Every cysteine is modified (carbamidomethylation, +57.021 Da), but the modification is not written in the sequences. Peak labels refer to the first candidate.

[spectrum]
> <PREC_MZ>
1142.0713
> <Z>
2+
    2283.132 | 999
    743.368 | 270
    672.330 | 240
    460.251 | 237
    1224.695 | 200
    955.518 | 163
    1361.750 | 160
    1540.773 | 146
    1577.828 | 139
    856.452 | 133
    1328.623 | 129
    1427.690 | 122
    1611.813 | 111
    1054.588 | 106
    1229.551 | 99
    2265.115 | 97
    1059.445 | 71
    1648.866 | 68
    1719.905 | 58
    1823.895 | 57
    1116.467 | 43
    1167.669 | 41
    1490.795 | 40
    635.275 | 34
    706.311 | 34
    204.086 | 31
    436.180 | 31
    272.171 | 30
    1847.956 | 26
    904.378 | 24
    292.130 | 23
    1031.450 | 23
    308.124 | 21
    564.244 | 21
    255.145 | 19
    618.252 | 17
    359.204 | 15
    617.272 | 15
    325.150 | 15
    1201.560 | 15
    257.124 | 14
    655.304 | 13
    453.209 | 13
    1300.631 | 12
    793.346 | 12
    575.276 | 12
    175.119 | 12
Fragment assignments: 175.119 y1 +R | 272.171 y2 +P | 359.204 y3 +S | 460.251 y4 +T | 575.276 y5 +D | 672.330 y6 +P | 743.368 y7 +A | 856.452 y8 +I | 955.518 y9 +V | 1054.588 y10 +V | 1167.669 y11 +L | 1224.695 y12 +G | 1361.750 y13 +H | 1490.795 y14 +E | 1577.828 y15 +S | 1648.866 y16 +A | 1719.905 y17 +A | 1847.956 y18 +Q | 308.124 b3 +SGY | 436.180 b4 +Q | 564.244 b5 +Q | 635.275 b6 +A | 706.311 b7 +A | 793.346 b8 +S | 1059.445 b10 +EH | 1116.467 b11 +G | 1229.551 b12 +L | 1328.623 b13 +V | 1427.690 b14 +V | 1540.773 b15 +I | 1611.813 b16 +A | 1823.895 b18 +PD | 255.145 y2-NH3 | 655.304 y6-NH3 | 617.272 b6-H2O | 618.252 b6-NH3 | 904.378 b9-H2O | 1031.450 a10 | 1201.560 a12 | 1300.631 a13 | 2283.132 precursor | 257.124 QQ internal | 292.130 YQ internal
Peptide call: SGYQQAASEHGLVVIAPDTSPR
Match probability: 99%
Modifications: none
Chemical formula: C98H155N29O34
Calculated mass: 2282.1291 Da
Precursor mass error: -0.5 ppm
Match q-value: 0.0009
Protein: S-formylglutathione hydrolase (Esd, Q9R0P3)
Location: 65-86
Order taken from the database: S1-Y3

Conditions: The sample was taken from Mus musculus. Sample conditions: strain: NOD; material: pancreatic islets. The protease here was trypsin. Recorded on timsTOF. Multiply charged fragments may be listed at their singly charged m/z, since the data were charge-deconvoluted.